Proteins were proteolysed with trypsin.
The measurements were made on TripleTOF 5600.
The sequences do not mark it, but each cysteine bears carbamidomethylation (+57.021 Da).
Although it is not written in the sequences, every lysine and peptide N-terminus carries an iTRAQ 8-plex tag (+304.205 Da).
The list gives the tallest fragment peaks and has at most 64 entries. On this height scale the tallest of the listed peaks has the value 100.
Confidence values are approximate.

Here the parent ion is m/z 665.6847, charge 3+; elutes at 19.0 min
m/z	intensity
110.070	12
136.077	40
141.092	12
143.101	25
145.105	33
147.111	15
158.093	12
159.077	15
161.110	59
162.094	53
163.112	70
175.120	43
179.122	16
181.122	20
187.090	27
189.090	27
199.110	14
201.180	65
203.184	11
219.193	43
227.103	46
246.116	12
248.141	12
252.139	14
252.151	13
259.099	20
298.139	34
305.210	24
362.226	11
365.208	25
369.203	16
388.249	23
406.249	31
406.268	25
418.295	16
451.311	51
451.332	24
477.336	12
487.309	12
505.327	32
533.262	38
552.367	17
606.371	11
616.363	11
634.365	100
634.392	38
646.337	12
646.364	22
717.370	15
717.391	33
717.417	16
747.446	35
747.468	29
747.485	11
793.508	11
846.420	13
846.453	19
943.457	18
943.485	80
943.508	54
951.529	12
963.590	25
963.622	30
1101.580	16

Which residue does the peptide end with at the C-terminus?
Arginine [R].

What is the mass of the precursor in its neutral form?
The neutral mass is 1994.032 Da, from (m/z − 1.00728) × 3.

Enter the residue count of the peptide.
The peptide has 16 residues.

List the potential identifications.
TVELM(+15.99)GTPEAISAAER (prob. 99%)

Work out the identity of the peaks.
158.093: y1-NH3, 175.120: y1, 298.139: int(PEA), 305.210: cleaved tag, 477.336: a2, 487.309: b2-H2O, 505.327: b2, 533.262: y5, 606.371: a3, 616.363: b3-H2O, 634.365: b3, 646.364: y6, 717.391: y7, 747.446: b4, 846.420: y8, 943.485: y9, 951.529: b6